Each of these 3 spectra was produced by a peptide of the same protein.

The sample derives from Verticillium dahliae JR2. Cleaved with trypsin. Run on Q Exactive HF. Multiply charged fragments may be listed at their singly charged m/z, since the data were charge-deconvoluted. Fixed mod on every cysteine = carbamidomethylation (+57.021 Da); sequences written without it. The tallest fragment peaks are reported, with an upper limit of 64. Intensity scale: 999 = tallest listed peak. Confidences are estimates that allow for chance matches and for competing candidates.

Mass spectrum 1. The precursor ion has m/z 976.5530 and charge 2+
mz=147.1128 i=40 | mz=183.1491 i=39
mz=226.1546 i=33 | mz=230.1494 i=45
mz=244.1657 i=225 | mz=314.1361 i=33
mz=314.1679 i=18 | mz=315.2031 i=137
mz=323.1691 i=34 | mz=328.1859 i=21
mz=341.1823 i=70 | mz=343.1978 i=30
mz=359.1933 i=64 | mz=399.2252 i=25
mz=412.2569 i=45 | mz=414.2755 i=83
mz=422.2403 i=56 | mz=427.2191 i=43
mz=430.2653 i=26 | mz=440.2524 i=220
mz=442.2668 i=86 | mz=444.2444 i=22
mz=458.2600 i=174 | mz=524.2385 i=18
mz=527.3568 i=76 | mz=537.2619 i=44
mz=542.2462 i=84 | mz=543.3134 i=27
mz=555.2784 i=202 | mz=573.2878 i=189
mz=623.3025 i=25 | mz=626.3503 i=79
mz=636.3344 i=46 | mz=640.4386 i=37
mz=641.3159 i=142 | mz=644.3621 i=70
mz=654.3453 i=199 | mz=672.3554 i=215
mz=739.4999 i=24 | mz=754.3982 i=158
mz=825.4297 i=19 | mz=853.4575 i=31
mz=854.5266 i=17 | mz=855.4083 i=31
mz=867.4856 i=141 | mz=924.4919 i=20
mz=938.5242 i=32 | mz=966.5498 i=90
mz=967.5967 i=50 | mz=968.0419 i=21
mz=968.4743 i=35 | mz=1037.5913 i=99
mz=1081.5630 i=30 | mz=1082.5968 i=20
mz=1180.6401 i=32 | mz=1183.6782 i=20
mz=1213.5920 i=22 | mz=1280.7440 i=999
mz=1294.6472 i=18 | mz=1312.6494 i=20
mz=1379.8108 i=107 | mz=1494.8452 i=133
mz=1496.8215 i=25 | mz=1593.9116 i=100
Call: ETKVDVPTDIDVILVAPK - 0.99
Peak identities:
mz=147.1128 i=40 label=y1 | mz=183.1491 i=39 label=?
mz=226.1546 i=33 label=y2-H2O | mz=230.1494 i=45 label=int. TK
mz=244.1657 i=225 label=y2 | mz=314.1361 i=33 label=int. PTD
mz=314.1679 i=18 label=int. VDV | mz=315.2031 i=137 label=y3
mz=323.1691 i=34 label=? | mz=328.1859 i=21 label=int. IDV
mz=341.1823 i=70 label=b3-H2O | mz=343.1978 i=30 label=int. KVD
mz=359.1933 i=64 label=b3 | mz=399.2252 i=25 label=?
mz=412.2569 i=45 label=? | mz=414.2755 i=83 label=y4
mz=422.2403 i=56 label=? | mz=427.2191 i=43 label=int. PTDI
mz=430.2653 i=26 label=a4 | mz=440.2524 i=220 label=b4-H2O
mz=442.2668 i=86 label=int. KVDV | mz=444.2444 i=22 label=int. TKVD
mz=458.2600 i=174 label=b4 | mz=524.2385 i=18 label=?
mz=527.3568 i=76 label=y5 | mz=537.2619 i=44 label=?
mz=542.2462 i=84 label=int. PTDID | mz=543.3134 i=27 label=?
mz=555.2784 i=202 label=b5-H2O | mz=573.2878 i=189 label=b5
mz=623.3025 i=25 label=? | mz=626.3503 i=79 label=?
mz=636.3344 i=46 label=? | mz=640.4386 i=37 label=y6
mz=641.3159 i=142 label=int. PTDIDV | mz=644.3621 i=70 label=a6
mz=654.3453 i=199 label=b6-H2O | mz=672.3554 i=215 label=b6
mz=739.4999 i=24 label=y7 | mz=754.3982 i=158 label=?
mz=825.4297 i=19 label=? | mz=853.4575 i=31 label=?
mz=854.5266 i=17 label=y8 | mz=855.4083 i=31 label=?
mz=867.4856 i=141 label=? | mz=924.4919 i=20 label=?
mz=938.5242 i=32 label=? | mz=966.5498 i=90 label=?
mz=967.5967 i=50 label=? | mz=968.0419 i=21 label=precursor-NH3(2+)
mz=968.4743 i=35 label=? | mz=1037.5913 i=99 label=?
mz=1081.5630 i=30 label=? | mz=1082.5968 i=20 label=?
mz=1180.6401 i=32 label=? | mz=1183.6782 i=20 label=y11
mz=1213.5920 i=22 label=b11 | mz=1280.7440 i=999 label=y12
mz=1294.6472 i=18 label=b12-H2O | mz=1312.6494 i=20 label=b12
mz=1379.8108 i=107 label=y13 | mz=1494.8452 i=133 label=y14
mz=1496.8215 i=25 label=? | mz=1593.9116 i=100 label=y15

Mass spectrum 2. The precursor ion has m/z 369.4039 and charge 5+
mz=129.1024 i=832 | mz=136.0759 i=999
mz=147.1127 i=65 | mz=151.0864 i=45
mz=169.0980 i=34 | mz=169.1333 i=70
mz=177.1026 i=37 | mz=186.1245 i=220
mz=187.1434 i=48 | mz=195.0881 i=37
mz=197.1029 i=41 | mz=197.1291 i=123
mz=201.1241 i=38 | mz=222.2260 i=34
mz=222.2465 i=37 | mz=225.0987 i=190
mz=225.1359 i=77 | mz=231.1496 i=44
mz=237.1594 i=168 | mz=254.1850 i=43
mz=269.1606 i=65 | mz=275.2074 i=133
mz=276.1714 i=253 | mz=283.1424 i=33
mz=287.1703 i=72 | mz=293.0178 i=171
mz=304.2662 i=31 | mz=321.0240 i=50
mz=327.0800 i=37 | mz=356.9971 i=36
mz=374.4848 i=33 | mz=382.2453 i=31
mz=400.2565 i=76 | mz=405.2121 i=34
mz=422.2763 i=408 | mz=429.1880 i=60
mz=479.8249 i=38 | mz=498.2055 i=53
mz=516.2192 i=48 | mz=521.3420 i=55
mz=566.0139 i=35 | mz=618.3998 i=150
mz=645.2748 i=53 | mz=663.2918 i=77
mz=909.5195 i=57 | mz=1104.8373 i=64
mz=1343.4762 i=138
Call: GKTLYFSHGFSPVFKK - 0.99
Peak identities:
mz=129.1024 i=832 label=y1-H2O | mz=136.0759 i=999 label=Imm-Y
mz=147.1127 i=65 label=y1 | mz=151.0864 i=45 label=?
mz=169.0980 i=34 label=b2-NH3 | mz=169.1333 i=70 label=int. PV-CO
mz=177.1026 i=37 label=? | mz=186.1245 i=220 label=b2
mz=187.1434 i=48 label=? | mz=195.0881 i=37 label=int. HG
mz=197.1029 i=41 label=int. SH-CO | mz=197.1291 i=123 label=int. PV
mz=201.1241 i=38 label=? | mz=222.2260 i=34 label=?
mz=222.2465 i=37 label=? | mz=225.0987 i=190 label=int. SH
mz=225.1359 i=77 label=? | mz=231.1496 i=44 label=?
mz=237.1594 i=168 label=? | mz=254.1850 i=43 label=?
mz=269.1606 i=65 label=b3-H2O | mz=275.2074 i=133 label=y2
mz=276.1714 i=253 label=int. FK | mz=283.1424 i=33 label=?
mz=287.1703 i=72 label=b3 | mz=293.0178 i=171 label=?
mz=304.2662 i=31 label=? | mz=321.0240 i=50 label=?
mz=327.0800 i=37 label=? | mz=356.9971 i=36 label=?
mz=374.4848 i=33 label=? | mz=382.2453 i=31 label=b4-H2O
mz=400.2565 i=76 label=b4 | mz=405.2121 i=34 label=?
mz=422.2763 i=408 label=y3 | mz=429.1880 i=60 label=int. FSHG
mz=479.8249 i=38 label=? | mz=498.2055 i=53 label=?
mz=516.2192 i=48 label=? | mz=521.3420 i=55 label=y4
mz=566.0139 i=35 label=? | mz=618.3998 i=150 label=y5
mz=645.2748 i=53 label=? | mz=663.2918 i=77 label=?
mz=909.5195 i=57 label=y8 | mz=1104.8373 i=64 label=?
mz=1343.4762 i=138 label=?

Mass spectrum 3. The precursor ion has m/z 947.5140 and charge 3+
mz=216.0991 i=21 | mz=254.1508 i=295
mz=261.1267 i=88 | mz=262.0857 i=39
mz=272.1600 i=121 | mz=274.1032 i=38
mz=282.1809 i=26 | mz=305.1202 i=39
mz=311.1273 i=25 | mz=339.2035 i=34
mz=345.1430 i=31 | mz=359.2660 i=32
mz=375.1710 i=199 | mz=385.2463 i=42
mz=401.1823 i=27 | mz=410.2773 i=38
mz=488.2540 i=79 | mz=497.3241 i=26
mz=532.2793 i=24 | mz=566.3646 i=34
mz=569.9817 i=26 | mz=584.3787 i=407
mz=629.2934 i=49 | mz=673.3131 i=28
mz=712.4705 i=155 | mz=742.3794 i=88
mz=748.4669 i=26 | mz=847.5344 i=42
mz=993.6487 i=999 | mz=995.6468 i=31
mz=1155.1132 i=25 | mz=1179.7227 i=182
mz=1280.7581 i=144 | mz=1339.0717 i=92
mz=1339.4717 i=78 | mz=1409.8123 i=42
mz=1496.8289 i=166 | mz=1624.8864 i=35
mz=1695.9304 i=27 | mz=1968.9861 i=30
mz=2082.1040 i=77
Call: GTIIM[Oxidation]NLLSDAAQSETWPAIKPQLVK - 0.99
Peak identities:
mz=216.0991 i=21 label=int. QS | mz=254.1508 i=295 label=b3-H2O
mz=261.1267 i=88 label=int. IM[Oxidation] | mz=262.0857 i=39 label=int. M[Oxidation]N
mz=272.1600 i=121 label=b3 | mz=274.1032 i=38 label=int. SDA
mz=282.1809 i=26 label=int. PAI | mz=305.1202 i=39 label=?
mz=311.1273 i=25 label=? | mz=339.2035 i=34 label=int. PQL
mz=345.1430 i=31 label=? | mz=359.2660 i=32 label=y3
mz=375.1710 i=199 label=int. IM[Oxidation]N | mz=385.2463 i=42 label=b4
mz=401.1823 i=27 label=? | mz=410.2773 i=38 label=int. PAIK
mz=488.2540 i=79 label=int. IIM[Oxidation]N | mz=497.3241 i=26 label=y9(2+)
mz=532.2793 i=24 label=b5 | mz=566.3646 i=34 label=?
mz=569.9817 i=26 label=? | mz=584.3787 i=407 label=y5
mz=629.2934 i=49 label=b6-NH3 | mz=673.3131 i=28 label=?
mz=712.4705 i=155 label=y6 | mz=742.3794 i=88 label=b7-NH3
mz=748.4669 i=26 label=? | mz=847.5344 i=42 label=?
mz=993.6487 i=999 label=y9 | mz=995.6468 i=31 label=?
mz=1155.1132 i=25 label=y21(2+) | mz=1179.7227 i=182 label=y10
mz=1280.7581 i=144 label=y11 | mz=1339.0717 i=92 label=?
mz=1339.4717 i=78 label=? | mz=1409.8123 i=42 label=y12
mz=1496.8289 i=166 label=y13 | mz=1624.8864 i=35 label=y14
mz=1695.9304 i=27 label=y15 | mz=1968.9861 i=30 label=?
mz=2082.1040 i=77 label=y19

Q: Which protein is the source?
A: Ketol-acid reductoisomerase, mitochondrial (BJF96_g7234, A0A2J8BXJ1).

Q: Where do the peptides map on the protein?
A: GTIIMNLLSDAAQSETWPAIKPQLVK (145-170), GKTLYFSHGFSPVFKK (171-186), ETKVDVPTDIDVILVAPK (187-204).

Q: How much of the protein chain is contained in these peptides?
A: The peptides cover 60 of the 403 residues, i.e. 15%.